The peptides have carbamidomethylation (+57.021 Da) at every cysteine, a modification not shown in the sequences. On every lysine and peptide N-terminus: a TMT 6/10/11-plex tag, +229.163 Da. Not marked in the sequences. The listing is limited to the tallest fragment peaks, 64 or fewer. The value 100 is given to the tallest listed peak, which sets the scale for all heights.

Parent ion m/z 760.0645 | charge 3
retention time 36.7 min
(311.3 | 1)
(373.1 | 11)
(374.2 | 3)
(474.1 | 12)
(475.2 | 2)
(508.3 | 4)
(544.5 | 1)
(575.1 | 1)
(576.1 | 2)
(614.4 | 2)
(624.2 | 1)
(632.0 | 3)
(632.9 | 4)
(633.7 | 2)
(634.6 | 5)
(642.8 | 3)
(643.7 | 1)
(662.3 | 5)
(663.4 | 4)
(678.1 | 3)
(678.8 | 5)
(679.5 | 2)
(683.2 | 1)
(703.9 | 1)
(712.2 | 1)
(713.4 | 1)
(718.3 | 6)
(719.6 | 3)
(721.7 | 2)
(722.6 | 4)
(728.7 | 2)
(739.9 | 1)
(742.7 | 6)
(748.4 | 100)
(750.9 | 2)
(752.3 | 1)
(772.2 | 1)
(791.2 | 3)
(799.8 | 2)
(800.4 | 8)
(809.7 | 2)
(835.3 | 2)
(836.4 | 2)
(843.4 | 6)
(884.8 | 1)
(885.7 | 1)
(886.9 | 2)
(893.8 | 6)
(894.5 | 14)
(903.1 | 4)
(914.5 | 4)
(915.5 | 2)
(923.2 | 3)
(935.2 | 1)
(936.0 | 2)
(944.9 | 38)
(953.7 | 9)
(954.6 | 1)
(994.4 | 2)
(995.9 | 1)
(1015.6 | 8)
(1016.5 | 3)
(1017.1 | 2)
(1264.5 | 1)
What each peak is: {"373.1": "y3", "474.1": "y4", "662.3": "y6", "923.2": "y9", "718.3": "b5", "914.5": "b7", "1015.6": "b8", "642.8": "b11^2+", "903.1": "b17^2+", "953.7": "b18^2+", "799.8": "b15-H2O^2+", "843.4": "b16-H2O^2+", "893.8": "b17-H2O^2+", "944.9": "b18-H2O^2+", "374.2": "y3 13C", "475.2": "y4 13C", "915.5": "b7 13C", "1016.5": "b8 13C"}
Possible peptides:
* SNISSPVTPTAASSSSTTPTR (90%)
Mods: only the fixed ones
Theoretical neutral mass: 2277.1651 Da
Error: +2.9 ppm
Share of listed intensity explained: 38%
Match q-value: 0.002
Measured neutral mass: 2277.172 Da
Stretches of unproven order: S1-S5, P6-V7, P9-A11, S16-T17, P19-R21

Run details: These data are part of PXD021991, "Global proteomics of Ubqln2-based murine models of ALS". Species listed for the study: Homo sapiens and Mus musculus. Recorded for this sample: material: hippocampus; tmt channels: Ubqln2 knockout and wild type littermates mixed; method: TMT10-plex SPS-MS3, Orbitrap Fusion; fraction: 2. Digestion protease: trypsin. Fragmentation used: CID. Expect fragment mass errors of up to 0.5 m/z.